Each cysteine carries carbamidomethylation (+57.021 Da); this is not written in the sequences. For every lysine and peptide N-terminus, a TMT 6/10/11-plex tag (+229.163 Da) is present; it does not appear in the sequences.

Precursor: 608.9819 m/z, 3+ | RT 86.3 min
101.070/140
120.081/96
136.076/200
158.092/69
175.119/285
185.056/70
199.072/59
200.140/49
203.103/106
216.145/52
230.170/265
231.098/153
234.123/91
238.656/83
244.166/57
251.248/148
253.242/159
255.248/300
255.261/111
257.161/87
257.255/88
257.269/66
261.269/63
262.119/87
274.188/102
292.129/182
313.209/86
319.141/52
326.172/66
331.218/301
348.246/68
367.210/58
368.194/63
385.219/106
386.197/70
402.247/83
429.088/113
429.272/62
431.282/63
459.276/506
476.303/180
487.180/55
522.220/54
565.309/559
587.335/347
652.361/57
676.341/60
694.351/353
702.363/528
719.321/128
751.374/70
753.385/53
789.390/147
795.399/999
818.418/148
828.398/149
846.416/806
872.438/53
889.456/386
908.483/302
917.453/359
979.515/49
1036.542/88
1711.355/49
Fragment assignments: Imm-Q = 101.07, Imm-Y = 136.08, y1-NH3+ = 158.09, y1+ = 175.12, int TE-CO = 203.10, intact tag = 230.17, int TE = 231.10, y2-NH3+ = 257.16, y2+ = 274.19, int YQ = 292.13, b1+ = 331.22, y3-NH3+ = 385.22, y3+ = 402.25, a2+ = 431.28, b2+ = 459.28, int TEYQ = 522.22, y4+ = 565.31, b3+ = 587.34, y5-H2O+ = 676.34, y5+ = 694.35, b4+ = 702.36, b5+ = 789.39, y6+ = 795.40, a6+ = 818.42, b6-H2O+ = 828.40, b6+ = 846.42, a7+ = 889.46, y7+ = 908.48, b7+ = 917.45, y8+ = 979.52, y9+ = 1036.54
Call: TQQDSGALTEYQVR (confidence 99%)
Modifications: only the fixed ones
Formula: C74[13C]4H126N21[15N]O28
Calculated monoisotopic mass: 1823.9216 Da
Precursor mass error: +1.2 ppm
Share of listed intensity explained: 74%
Measured neutral mass: 1823.924 Da

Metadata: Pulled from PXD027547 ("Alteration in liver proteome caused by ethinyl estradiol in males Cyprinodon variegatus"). Species of origin: Cyprinodon variegatus. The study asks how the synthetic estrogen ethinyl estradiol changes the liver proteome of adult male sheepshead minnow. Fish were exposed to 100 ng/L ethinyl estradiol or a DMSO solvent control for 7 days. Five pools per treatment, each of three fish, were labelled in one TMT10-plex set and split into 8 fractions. Recorded for this sample: run type: fraction series; material: liver; sex: male; TMT mix: 5 ethinyl estradiol 100 ng/L pools and 5 solvent control (DMSO) pools; time: 7 days exposure. Proteins were digested with trypsin. Instrument = LTQ Orbitrap Elite.